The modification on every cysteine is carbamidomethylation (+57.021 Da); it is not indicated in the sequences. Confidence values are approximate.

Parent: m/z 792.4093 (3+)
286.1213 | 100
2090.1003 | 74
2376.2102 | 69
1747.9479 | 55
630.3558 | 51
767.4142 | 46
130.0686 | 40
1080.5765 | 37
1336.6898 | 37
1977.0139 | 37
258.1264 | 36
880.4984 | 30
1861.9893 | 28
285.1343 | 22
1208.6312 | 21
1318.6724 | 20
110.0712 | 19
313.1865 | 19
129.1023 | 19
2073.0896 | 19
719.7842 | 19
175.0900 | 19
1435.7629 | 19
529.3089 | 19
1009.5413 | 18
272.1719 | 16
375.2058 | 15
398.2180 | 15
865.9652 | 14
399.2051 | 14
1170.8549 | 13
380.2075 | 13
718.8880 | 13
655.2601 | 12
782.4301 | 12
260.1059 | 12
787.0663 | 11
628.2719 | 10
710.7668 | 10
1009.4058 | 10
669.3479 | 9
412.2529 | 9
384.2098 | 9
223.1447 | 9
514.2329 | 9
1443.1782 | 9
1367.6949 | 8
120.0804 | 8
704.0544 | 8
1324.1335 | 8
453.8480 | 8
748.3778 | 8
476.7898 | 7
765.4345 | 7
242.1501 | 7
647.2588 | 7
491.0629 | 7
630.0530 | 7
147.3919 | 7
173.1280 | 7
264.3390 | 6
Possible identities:
1. [Delta:H(2)C(2)]-MQLDNPSKVQQAELHTGSLPR (strong)
Theoretical neutral mass: 2374.2063 Da
Matched intensity: 67%
Bond coverage: 15 of 20
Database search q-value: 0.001
Measured neutral mass: 2374.206 Da
Explained peaks: 110.0712 [imm. H], 130.0686 [a1], 242.1501 [internal QL], 258.1264 [a2], 272.1719 [y2], 286.1213 [b2], 313.1865 [internal PSK], 375.2058 [y7-18^2], 384.2098 [y7^2], 399.2051 [b3], 412.2529 [internal PSKV], 514.2329 [b4], 529.3089 [y5], 628.2719 [b5], 630.3558 [y6], 767.4142 [y7], 782.4301 [y14^2], 865.9652 [y16-17^2], 880.4984 [y8], 1009.5413 [y9], 1080.5765 [y10], 1208.6312 [y11], 1318.6724 [y12-18], 1336.6898 [y12], 1435.7629 [y13], 1747.9479 [y16], 1861.9893 [y17], 1977.0139 [y18], 2090.1003 [y19]

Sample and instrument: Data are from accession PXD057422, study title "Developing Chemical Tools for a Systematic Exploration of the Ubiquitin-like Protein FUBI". Taxonomy: Homo sapiens. Sample conditions: strain: HEK293T; material: cell lysate pulldown; extract: neutravidin affinity pulldown. Digested with trypsin. These spectra were measured on Orbitrap Exploris 480. These are deconvoluted peaks, so an ion of higher charge, the precursor included, can appear at its 1+ m/z.